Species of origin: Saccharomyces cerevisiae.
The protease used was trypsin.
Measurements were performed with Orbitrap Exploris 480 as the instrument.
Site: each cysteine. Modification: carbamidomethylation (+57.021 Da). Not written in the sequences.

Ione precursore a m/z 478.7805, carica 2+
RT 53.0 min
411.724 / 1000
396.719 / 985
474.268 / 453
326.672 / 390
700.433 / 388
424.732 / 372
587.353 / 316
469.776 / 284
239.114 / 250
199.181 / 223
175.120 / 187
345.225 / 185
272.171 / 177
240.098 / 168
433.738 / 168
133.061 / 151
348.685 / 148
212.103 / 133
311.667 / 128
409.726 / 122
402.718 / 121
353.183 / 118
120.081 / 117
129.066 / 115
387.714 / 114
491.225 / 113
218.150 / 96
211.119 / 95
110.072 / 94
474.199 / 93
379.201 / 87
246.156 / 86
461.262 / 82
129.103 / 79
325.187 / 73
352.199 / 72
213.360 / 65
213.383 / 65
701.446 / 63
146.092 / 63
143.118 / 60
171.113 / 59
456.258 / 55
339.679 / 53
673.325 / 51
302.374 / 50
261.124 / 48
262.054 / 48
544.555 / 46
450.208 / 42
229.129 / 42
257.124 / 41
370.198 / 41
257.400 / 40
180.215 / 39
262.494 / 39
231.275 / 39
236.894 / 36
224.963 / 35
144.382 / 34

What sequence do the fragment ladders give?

The neutral mass calculated from the precursor m/z 478.7805 and charge 2+ is 955.546 Da.

y ladder (C-terminus first), start = water + proton (19.018):
y1 175.120: +156.102 = R
y2 246.156: +71.036 = A
y3 345.225: +99.069 = V
y4 474.268: +129.043 = E
y5 587.353: +113.085 = L/I
y6 700.433: +113.080 = L/I
Difference between MH+ and the last y ion: 256.12 = tentatively Q + Q

From these steps alone: {256.12}LLEVAR. Mass does not tell L from I, so L stands for either.

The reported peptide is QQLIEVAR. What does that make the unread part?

The gap of 256.12 is QQ, calculated 256.117.
Total: 955.545 Da calculated, 955.546 Da from the precursor.

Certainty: very strong, 99%
What each peak is:
175.120	y(1)
229.129	a(2)
239.114	b(2)-H2O
240.098	b(2)-NH3
246.156	y(2)
257.124	b(2)
345.225	y(3)
352.199	b(3)-H2O
353.183	b(3)-NH3
456.258	y(4)-H2O
469.776	precursor-H2O(2+)
474.268	y(4)
587.353	y(5)
700.433	y(6)